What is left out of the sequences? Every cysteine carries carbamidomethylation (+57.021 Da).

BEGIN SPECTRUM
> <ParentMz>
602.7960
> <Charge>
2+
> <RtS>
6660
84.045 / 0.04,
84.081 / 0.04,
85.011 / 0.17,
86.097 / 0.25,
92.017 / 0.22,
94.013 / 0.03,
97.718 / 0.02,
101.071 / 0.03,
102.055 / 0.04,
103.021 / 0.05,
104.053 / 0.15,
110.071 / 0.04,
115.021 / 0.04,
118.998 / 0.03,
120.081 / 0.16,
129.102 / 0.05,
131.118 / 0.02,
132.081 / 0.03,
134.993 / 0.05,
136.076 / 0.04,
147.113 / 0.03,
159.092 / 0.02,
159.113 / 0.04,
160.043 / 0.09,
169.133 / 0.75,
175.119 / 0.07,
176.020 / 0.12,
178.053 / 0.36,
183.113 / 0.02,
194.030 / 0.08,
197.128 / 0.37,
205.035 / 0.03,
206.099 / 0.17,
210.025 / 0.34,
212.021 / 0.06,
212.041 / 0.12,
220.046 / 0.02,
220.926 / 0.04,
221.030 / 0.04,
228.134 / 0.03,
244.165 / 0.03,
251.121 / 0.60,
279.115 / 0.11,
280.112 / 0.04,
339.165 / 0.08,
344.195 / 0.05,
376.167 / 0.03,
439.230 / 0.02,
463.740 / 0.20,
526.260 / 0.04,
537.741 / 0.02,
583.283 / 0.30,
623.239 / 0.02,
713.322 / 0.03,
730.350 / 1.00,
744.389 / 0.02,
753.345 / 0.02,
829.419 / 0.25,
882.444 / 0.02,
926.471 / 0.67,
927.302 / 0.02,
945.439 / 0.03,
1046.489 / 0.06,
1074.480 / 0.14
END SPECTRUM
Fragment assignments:
175.119  y1 +R
439.230  y3 +TY
526.260  y4 +S
583.283  y5 +G
730.350  y6 +F
829.419  y7 +V
926.471  y8 +P
463.740  y8++
279.115  b2 +MF
376.167  b3 +P
713.322  y6-NH3
251.121  a2
169.133  internal PV-CO
197.128  internal PV
344.195  internal FPV
104.053  imm M
120.081  imm F
136.076  imm Y
Top candidate: MFPVFGSTYR
Confidence in the match: 0.99
Molecular formula: C57H81N13O14S
Monoisotopic mass: 1203.5747 Da
Share of listed intensity explained: 60%
Bonds covered: 7 of 9
Observed mass: 1203.577 Da

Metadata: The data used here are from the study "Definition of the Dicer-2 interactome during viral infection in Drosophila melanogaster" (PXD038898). Organism(s): Drosophila melanogaster. Experimental condition: material: whole adult flies; extract: anti-GFP immunoprecipitate. The enzyme used for digestion was trypsin. Instrument: Q Exactive.